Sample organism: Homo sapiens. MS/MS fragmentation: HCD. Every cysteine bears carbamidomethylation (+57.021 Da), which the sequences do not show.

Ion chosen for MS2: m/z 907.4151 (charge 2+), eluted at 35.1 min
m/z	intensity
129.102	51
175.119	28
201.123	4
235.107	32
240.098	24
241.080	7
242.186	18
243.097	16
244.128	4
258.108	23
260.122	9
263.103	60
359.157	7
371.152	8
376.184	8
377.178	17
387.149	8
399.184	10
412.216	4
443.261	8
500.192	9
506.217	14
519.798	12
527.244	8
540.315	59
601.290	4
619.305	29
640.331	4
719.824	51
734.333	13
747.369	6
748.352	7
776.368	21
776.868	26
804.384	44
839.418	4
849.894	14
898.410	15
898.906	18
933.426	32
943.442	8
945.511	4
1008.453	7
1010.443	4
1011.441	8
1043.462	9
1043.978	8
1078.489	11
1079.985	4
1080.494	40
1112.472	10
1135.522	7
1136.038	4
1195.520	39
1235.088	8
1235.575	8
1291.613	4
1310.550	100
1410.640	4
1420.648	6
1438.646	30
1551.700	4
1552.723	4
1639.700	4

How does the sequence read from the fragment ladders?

Taking the precursor at m/z 907.4151 with its charge of 2+, we get a neutral mass of 1812.816 Da.

The y series goes from the C-terminus, and its starting value is water plus a proton (19.018):
y1 175.119: +156.101 = R
y3 377.178: +202.059 = tentatively A + M, or D + S, order unknown
y4 506.217: +129.039 = E
y6 747.369: +241.152 = tentatively L/I + Q, order unknown
y7 804.384: +57.015 = G
y8 933.426: +129.042 = E
y9 1080.494: +147.068 = F
y11 1310.550: +230.056 = a gap consistent with D + D
y12 1438.646: +128.096 = K
Spacing between the final y ion and MH+: 375.18 = an unresolved gap

Take a proton (1.007) as the start and read the b series from the N-terminus:
b2 263.103: +262.096 = tentatively D + F, or M + M, order unknown
b3 376.184: +113.081 = L/I
b5 619.305: +243.121 = tentatively D + K, or R + S, order unknown
b6 734.333: +115.028 = D
b8 1010.443: +276.110 = tentatively E + F, order unknown
b10 1195.520: +185.077 = tentatively A + N, or G + Q, order unknown
b(n) 1639.700: +444.180 = an unresolved gap
Step from the last b ion to MH+ less water: 156.11 = R

Given the precursor mass, the b ion at 619.305 and the y ion at 1310.550 break bonds that are 115.02 apart: D
Given the precursor mass, the b ion at 1195.520 and the y ion at 747.369 break bonds that are 128.06 apart: Q
Given the precursor mass, the b ion at 1195.520 and the y ion at 506.217 break bonds that are 113.09 apart: L/I

The steps fix [262.096]LKDDFEGQLE[202.059]R, where a mass stands for residues that they leave open. Read L as L or I.

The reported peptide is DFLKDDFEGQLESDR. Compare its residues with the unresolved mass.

262.096 Da is DF, whose residues add up to 262.095.
202.059 Da is SD, whose residues add up to 202.059.
The peptide's calculated mass is 1812.817 Da.

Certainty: secure
Annotation:
- 1310.550: y11
- 263.103: b2
- 719.824: y12++
- 804.384: y7
- 1080.494: y9
- 1195.520: b10
- 235.107: a2
- 933.426: y8
- 1438.646: y12
- 619.305: b5
- 175.119: y1
- 776.868: y13++ M+1
- 776.368: y13++
- 898.906: prec-NH3++
- 242.186: int LK
- 377.178: y3
- 898.410: prec-H2O++
- 849.894: y14++
- 506.217: y4
- 734.333: b6
- 376.184: b3
- 359.157: int KDD
- 747.369: y6
- 244.128: int KD
- 1010.443: b8
- 601.290: b5-H2O
- 1639.700: b14